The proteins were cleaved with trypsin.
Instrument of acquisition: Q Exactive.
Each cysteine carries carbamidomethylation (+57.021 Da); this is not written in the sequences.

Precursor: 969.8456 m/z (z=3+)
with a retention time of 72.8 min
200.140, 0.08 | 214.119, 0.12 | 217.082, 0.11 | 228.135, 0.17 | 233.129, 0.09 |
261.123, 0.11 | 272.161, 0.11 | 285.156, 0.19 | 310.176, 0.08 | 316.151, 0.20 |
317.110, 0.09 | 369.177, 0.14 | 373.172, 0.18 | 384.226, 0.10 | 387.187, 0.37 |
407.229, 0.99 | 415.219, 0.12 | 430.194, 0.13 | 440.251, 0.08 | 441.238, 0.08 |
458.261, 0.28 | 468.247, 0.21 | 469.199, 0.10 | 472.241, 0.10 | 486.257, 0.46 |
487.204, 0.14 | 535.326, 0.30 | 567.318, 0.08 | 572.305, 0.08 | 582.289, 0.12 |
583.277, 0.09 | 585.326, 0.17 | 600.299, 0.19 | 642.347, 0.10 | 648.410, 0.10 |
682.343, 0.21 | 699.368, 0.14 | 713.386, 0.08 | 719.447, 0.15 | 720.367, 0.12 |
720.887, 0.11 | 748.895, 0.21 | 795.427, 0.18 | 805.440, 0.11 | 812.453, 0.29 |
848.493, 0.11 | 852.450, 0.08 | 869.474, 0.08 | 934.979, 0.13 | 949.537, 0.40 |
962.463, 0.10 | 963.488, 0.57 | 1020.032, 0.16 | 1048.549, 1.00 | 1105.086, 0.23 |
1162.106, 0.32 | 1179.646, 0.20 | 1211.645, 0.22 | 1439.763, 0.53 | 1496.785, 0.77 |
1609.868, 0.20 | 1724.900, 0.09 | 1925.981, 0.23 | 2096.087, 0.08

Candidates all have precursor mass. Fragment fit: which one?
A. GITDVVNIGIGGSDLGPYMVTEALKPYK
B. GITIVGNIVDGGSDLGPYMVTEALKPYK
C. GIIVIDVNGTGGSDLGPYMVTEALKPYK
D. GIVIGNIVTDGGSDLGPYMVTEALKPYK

A, GITDVVNIGIGGSDLGPYMVTEALKPYK. How many b and y ions does each candidate match? 30 for A, 19 for B, 18 for C and 18 for D.

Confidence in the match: 99%
Peak annotations: internal NI-CO = 200.140; internal VN = 214.119; internal TD = 217.082; internal NI = 228.135; internal PY-CO = 233.129; internal PY = 261.123; b3+ = 272.161; internal NIG = 285.156; y2+ = 310.176; internal TDV = 316.151; internal GGSD = 317.110; b4-H2O+ = 369.177; internal GSDL = 373.172; internal VNIG = 384.226; b4+ = 387.187; y3+ = 407.229; internal TDVV = 415.219; a5+ = 458.261; b5-H2O+ = 468.247; b5+ = 486.257; y4+ = 535.326; b6-H2O+ = 567.318; b6+ = 585.326; y5+ = 648.410; b7-NH3+ = 682.343; b7+ = 699.368; y6+ = 719.447; y13++ = 748.895; b8-NH3+ = 795.427; y14++ = 805.440; b8+ = 812.453; y7+ = 848.493; b9-NH3+ = 852.450; b9+ = 869.474; y17++ = 934.979; y8+ = 949.537; y18++ = 963.488; y19++ = 1020.032; y20++ = 1048.549; y21++ = 1105.086; y22++ = 1162.106; y10+ = 1179.646; y23++ = 1211.645; y12+ = 1439.763; y13+ = 1496.785; y14+ = 1609.868; y15+ = 1724.900; y18+ = 1925.981; y20+ = 2096.087